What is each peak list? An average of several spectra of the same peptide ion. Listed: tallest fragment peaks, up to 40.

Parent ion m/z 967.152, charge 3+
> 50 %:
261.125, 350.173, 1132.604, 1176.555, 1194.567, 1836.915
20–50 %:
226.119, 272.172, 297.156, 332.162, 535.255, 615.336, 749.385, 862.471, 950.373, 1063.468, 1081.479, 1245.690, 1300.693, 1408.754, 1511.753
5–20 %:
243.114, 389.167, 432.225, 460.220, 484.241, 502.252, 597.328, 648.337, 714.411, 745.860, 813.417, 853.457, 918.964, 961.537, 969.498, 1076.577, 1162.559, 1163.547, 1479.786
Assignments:
535.255: y4
648.337: y5 +L
749.385: y6 +T
862.471: y7 +I
961.537: y8 +V
1132.604: y10 +GN
1245.690: y11 +L
1408.754: y12 +Y
1479.786: y13 +A
1081.479: b9
1194.567: b10 +L
1063.468: b9-18
1176.555: b10-18
Best candidate: EPIAEC[+57.0215]HMLLPQ[+0.9840]AYLGNVITLC[+57.0215]VEK (80%) / EPIAEC[+57.0215]HMLLPQAYLGN[+0.9840]VITLC[+57.0215]VEK (10%)
From protein: Elongation factor 4 (lepA, P60785) | Species: Escherichia coli

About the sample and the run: The sample material stems from Escherichia coli. These are HCD spectra.